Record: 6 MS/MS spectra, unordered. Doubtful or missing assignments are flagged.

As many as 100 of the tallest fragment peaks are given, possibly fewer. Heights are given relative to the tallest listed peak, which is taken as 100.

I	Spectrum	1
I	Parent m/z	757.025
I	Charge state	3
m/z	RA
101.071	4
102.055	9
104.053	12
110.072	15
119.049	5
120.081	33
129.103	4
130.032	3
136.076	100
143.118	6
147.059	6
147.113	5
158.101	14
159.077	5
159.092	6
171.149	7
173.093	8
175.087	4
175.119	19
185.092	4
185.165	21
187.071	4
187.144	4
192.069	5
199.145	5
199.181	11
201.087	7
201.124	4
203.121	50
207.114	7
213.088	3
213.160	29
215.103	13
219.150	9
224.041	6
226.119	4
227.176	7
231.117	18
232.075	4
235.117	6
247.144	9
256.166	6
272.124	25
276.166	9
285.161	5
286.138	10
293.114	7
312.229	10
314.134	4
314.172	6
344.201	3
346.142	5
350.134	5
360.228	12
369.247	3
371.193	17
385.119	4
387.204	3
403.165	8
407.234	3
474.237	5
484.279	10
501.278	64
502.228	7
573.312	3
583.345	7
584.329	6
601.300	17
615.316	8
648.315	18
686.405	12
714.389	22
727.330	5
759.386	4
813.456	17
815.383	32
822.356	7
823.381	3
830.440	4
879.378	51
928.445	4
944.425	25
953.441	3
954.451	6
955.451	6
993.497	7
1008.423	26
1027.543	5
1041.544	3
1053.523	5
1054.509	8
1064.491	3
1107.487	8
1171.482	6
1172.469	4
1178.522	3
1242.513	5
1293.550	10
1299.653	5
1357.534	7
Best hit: MVDGVVLVVDAYEGC[+71.0371]M[+15.9949]PQTR
Estimated probability: 90%
Peaks accounted for:
175.12	y1
276.17	y2
501.28	y4
648.32	y5
822.36	y6
879.38	y7
1008.42	y8
1171.48	y9
1242.51	y10
1357.53	y11
231.12	b2
346.14	b3
403.17	b4
502.23	b5
601.30	b6
714.39	b7
813.46	b8
1027.54	b10
387.20	y3-NH3
815.38	y7-CH4SO
944.43	y8-CH4SO
1107.49	y9-CH4SO
1178.52	y10-CH4SO
1293.55	y11-CH4SO
203.12	a2
474.24	a5
159.08	internal DA-CO
171.15	internal VV-CO
185.17	internal VL-CO
187.07	internal DA
199.15	internal VV
213.16	internal VL
215.10	internal VD
226.12	internal PQ
232.08	internal GC[+71.0371]
256.17	internal GVV
272.12	internal VDG
286.14	internal VDA
293.11	internal YE
312.23	internal VVL
314.17	internal VVD
350.13	internal DAY
369.25	internal GVVL
371.19	internal VDGV
101.07	imm Q
102.06	imm E
104.05	imm M
136.08	imm Y

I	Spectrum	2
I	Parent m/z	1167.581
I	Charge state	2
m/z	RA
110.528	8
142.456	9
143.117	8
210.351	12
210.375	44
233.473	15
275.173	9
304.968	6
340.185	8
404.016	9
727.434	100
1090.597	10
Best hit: AVIEC[+71.0371]EDADNLYSIPLELQK
Estimated probability: 60%
Not ruled out: other, 40%
Peaks accounted for:
275.17	y2
727.43	y6
1090.60	y9
143.12	a2
340.19	internal PLE

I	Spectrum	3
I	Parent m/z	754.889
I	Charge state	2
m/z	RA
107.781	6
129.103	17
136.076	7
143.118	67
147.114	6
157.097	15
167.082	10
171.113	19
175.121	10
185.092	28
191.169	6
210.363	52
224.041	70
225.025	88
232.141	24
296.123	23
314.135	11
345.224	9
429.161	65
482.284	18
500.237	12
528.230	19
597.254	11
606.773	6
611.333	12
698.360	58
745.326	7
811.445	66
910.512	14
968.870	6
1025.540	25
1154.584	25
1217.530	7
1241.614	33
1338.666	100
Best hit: AVPSEDVLSEHLGR
Estimated probability: 99%
Peaks accounted for:
175.12	y1
232.14	y2
345.22	y3
482.28	y4
611.33	y5
698.36	y6
811.45	y7
910.51	y8
1025.54	y9
1154.58	y10
1241.61	y11
1338.67	y12
171.11	b2
143.12	a2
157.10	internal PS-CO
167.08	internal PS-H2O
185.09	internal PS
296.12	internal PSE-H2O
314.14	internal PSE
429.16	internal PSED
528.23	internal PSEDV

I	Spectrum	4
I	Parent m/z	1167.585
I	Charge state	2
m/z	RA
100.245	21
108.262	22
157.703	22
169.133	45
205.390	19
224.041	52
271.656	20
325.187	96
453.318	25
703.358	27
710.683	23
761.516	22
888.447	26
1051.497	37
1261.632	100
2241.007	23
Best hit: FTLPVQSGDQPIYGQLADEQK
Estimated probability: 60%
Not ruled out: other, 40%
Peaks accounted for:
703.36	y6
888.45	y8
1051.50	y9
1261.63	y11
325.19	internal PVQ

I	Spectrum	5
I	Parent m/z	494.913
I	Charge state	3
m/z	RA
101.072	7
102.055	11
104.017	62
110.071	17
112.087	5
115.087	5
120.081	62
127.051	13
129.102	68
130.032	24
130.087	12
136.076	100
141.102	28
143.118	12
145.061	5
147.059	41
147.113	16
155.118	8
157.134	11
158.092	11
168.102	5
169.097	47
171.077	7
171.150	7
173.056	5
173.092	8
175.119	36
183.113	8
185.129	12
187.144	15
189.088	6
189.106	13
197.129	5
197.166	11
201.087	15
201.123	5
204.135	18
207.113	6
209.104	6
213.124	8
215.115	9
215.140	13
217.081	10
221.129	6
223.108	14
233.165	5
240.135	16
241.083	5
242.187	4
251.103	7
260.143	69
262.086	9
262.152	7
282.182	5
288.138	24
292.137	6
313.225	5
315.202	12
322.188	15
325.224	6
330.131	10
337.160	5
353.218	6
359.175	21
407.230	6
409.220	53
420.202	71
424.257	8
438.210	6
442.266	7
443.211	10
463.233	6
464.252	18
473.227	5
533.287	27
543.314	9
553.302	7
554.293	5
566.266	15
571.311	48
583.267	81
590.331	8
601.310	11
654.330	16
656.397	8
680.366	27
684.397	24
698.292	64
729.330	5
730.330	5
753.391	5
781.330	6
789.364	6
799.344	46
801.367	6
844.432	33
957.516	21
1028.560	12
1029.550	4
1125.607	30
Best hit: KLAEELTDC[+71.0371]SFR
Estimated probability: 90%
Peaks accounted for:
175.12	y1
322.19	y2
409.22	y3
583.27	y4
292.14	y4²⁺
698.29	y5
799.34	y6
242.19	b2
313.23	b3
442.27	b4
571.31	b5
684.40	b6
158.09	y1-NH3
781.33	y6-H2O
424.26	b4-H2O
213.12	b4-NH3²⁺
553.30	b5-H2O
543.31	a5
656.40	a6
330.13	internal AEE
443.21	internal LAEE
473.23	internal EELT
102.06	imm E
112.09	imm R-NH3
120.08	imm F

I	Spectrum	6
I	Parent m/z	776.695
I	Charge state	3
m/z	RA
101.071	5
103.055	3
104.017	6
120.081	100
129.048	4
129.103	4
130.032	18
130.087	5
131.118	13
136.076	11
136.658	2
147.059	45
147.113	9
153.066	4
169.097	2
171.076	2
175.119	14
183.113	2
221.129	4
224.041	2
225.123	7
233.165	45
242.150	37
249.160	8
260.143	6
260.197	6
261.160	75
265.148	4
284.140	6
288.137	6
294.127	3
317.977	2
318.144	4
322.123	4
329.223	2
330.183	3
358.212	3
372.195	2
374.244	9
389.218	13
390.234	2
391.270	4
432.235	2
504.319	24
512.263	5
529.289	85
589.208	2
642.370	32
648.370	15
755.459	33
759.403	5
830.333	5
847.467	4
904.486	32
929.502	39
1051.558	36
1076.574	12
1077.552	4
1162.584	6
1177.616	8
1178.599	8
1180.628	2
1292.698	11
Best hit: IQEGC[+71.0371]NNFC[+71.0371]TFC[+71.0371]IIPWAR
Estimated probability: 90%
Peaks accounted for:
175.12	y1
432.24	y3
529.29	y4
265.15	y4²⁺
642.37	y5
755.46	y6
929.50	y7
1076.57	y8
1177.62	y9
242.15	b2
830.33	b7
512.26	y4-NH3
225.12	b2-NH3
260.14	internal C[+71.0371]I-CO
284.14	internal PW
288.14	internal C[+71.0371]I
294.13	internal FC[+71.0371]-CO
322.12	internal FC[+71.0371]
101.07	imm Q
120.08	imm F

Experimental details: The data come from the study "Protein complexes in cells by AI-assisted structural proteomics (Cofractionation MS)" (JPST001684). The sample comes from Bacillus subtilis subsp. subtilis str. 168. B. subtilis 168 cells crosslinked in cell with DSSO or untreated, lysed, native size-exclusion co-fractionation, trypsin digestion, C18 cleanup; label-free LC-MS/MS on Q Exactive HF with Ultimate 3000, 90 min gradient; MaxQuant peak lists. Peptides were produced with trypsin as the protease.